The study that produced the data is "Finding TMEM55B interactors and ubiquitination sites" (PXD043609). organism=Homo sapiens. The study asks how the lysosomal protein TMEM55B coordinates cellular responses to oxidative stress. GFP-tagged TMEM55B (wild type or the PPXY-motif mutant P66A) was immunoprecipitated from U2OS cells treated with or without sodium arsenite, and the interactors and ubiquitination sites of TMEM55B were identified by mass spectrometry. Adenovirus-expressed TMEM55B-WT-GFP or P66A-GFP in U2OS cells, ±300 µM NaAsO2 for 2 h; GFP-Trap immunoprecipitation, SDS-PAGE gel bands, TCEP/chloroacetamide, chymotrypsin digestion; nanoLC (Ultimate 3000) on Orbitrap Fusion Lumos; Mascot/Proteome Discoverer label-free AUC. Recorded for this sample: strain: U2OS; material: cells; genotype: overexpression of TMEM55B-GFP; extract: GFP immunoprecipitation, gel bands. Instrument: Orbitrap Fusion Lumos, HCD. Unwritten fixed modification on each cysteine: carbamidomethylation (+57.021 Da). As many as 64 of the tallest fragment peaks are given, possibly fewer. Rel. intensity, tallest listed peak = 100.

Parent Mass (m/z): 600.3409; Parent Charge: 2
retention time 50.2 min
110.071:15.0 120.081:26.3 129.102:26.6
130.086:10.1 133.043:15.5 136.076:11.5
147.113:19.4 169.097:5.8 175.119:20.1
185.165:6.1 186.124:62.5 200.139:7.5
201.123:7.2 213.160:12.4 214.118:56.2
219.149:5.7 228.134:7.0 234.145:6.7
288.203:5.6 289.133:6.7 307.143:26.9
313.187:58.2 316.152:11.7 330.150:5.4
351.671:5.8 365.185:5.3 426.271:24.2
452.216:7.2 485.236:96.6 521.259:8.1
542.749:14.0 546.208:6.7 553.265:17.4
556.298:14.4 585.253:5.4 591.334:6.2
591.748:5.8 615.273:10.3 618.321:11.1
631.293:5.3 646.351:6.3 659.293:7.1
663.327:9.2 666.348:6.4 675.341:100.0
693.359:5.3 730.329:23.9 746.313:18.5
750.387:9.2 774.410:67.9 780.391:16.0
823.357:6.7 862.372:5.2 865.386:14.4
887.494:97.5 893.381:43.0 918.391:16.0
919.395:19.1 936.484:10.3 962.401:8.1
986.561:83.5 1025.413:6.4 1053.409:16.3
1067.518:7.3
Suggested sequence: NVVLVGSLQDR 0.99
Chemical formula: C51H90N16O17 | Precursor mass error: +0.2 ppm | Cleavages seen: 6 of 10 | Source protein: Protein FAM135A (FAM135A, Q9P2D6) | Species: Homo sapiens | Precursor neutral mass: 1198.667 Da | Order not shown by the fragments: N1-V2, S7-D10
Fragment ions: 675.341 [y6], 887.494 [y8], 986.561 [y9], 774.410 [y7], 186.124 [a2], 313.187 [b3], 214.118 [b2], 426.271 [b4], 175.119 [y1], 213.160 [int VL], 618.321 [y5], 201.123 [int SL], 591.334 [precursor-H2O²⁺], 185.165 [int VL-CO]